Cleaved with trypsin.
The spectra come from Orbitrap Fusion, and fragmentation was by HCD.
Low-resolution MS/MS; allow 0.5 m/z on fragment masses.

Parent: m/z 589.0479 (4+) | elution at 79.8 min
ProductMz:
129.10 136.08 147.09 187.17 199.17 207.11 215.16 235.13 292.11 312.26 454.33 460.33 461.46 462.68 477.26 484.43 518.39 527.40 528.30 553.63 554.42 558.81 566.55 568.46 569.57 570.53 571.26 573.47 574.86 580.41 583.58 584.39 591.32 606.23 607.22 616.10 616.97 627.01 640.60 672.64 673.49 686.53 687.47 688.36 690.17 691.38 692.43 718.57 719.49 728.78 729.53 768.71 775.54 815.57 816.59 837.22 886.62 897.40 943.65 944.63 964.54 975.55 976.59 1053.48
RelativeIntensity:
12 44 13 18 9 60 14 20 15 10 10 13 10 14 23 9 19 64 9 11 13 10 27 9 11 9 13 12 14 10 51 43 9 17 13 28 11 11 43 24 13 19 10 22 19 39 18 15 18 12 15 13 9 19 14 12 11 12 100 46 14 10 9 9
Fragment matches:
129.10 → a1
215.16 → y2-NH3
462.68 → b8++
477.26 → y4
527.40 → b9++
574.86 → b10-H2O++
583.58 → b10++
640.60 → b11++
690.17 → b12++ or b6-H2O
691.38 → y6
692.43 → y6 13C
718.57 → b13++
775.54 → b14++
837.22 → b7
975.55 → y9
1053.48 → b9
Likeliest peptide: RHNN[Deamidated]QGESELIVGNLTLNMGR (confidence 45%) / RHN[Deamidated]NQGESELIVGNLTLNMGR (confidence 40%) / RHNNQ[Deamidated]GESELIVGNLTLNMGR (confidence 10%)
The doubt is over which residue is modified.
Observed mass: 2352.162 Da